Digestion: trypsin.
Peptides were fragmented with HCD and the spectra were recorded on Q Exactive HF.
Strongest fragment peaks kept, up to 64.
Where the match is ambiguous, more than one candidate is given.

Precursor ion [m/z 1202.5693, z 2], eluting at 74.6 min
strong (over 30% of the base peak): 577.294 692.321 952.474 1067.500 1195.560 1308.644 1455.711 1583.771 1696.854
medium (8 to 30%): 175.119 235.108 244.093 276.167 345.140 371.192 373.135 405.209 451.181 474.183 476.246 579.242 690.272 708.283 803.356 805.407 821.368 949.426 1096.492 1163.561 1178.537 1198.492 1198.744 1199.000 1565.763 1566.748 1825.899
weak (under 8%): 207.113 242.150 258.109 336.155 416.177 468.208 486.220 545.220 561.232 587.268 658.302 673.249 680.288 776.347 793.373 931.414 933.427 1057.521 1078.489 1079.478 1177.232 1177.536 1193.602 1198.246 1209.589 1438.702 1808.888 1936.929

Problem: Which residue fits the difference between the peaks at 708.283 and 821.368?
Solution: With a residue mass of 113.084, leucine or isoleucine (L/I) matches the gap of 113.085.

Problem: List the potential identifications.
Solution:
1. YATDQELQFLQDFLDTAETR [99%]

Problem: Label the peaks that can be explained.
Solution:
175.119	y(1)+
207.113	a(2)+
235.108	b(2)+
242.150	int(LQ)
244.093	int(DQ)
258.109	int(QE)
276.167	y(2)+
336.155	b(3)+
345.140	int(TDQ)
371.192	int(QEL)
373.135	int(DQE)
405.209	y(3)+
416.177	int(ATDQ)
451.181	b(4)+
474.183	int(TDQE)
476.246	y(4)+
486.220	int(DQEL)
561.232	b(5)-H2O+
577.294	y(5)+
579.242	b(5)+
680.288	a(6)+
690.272	b(6)-H2O+
692.321	y(6)+
708.283	b(6)+
793.373	a(7)+
803.356	b(7)-H2O+
805.407	y(7)+
821.368	b(7)+
931.414	b(8)-H2O+
949.426	b(8)+
952.474	y(8)+
1067.500	y(9)+
1078.489	b(9)-H2O+
1079.478	b(9)-NH3+
1096.492	b(9)+
1178.537	y(10)-NH3+
1195.560	y(10)+
1209.589	b(10)+
1308.644	y(11)+
1455.711	y(12)+
1565.763	y(13)-H2O+
1566.748	y(13)-NH3+
1583.771	y(13)+
1696.854	y(14)+
1825.899	y(15)+
1936.929	y(16)-NH3+

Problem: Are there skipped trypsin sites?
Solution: No missed sites.

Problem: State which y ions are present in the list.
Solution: y1, y2, y3, y4, y5, y6, y7, y8, y9, y10, y11, y12, y13, y14 and y15.